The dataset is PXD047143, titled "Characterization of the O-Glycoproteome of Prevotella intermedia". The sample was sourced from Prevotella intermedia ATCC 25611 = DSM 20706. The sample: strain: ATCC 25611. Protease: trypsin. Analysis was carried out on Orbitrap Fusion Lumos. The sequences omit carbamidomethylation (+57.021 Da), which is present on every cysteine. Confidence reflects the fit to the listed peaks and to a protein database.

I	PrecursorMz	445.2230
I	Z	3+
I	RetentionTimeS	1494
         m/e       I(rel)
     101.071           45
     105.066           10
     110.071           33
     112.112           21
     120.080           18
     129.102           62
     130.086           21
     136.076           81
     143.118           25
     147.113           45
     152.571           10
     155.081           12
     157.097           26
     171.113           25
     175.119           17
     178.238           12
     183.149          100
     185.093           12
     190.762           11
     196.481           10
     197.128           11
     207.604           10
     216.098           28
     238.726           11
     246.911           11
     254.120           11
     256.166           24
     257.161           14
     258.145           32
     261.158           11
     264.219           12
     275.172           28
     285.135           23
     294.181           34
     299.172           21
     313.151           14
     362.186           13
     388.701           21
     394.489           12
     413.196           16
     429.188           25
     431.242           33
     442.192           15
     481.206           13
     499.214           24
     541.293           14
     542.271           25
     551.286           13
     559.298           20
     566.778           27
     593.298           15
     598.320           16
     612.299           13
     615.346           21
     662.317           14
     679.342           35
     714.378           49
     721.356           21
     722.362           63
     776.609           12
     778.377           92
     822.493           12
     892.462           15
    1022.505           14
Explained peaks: 147.113 y1 +K; 294.181 y2 +F; 431.242 y3 +H; 559.298 y4 +Q; 722.362 y5 +Y; 892.462 y7 +GL; 185.093 b2 +PS; 313.151 b3 +Q; 442.192 b4 +E; 499.214 b5 +G; 612.299 b6 +L; 129.102 y1-18; 130.086 y1-17; 542.271 y4-17; 566.778 y9-17^2; 481.206 b5-18; 157.097 a2; 413.196 internal QHF; 429.188 internal YQH; 101.071 imm Q; 110.071 imm H; 120.080 imm F; 136.076 imm Y
Candidate peptides:
#1 PSQEGLYQHFK, very strong, 99%
Mods: none | Calculated mass: 1332.6463 Da | Matched intensity: 44% | Bonds covered: 9 of 10 | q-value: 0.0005 | Protein match: 4-hydroxy-tetrahydrodipicolinate synthase (dapA, A0A2M8M7C7) | Species: Prevotella intermedia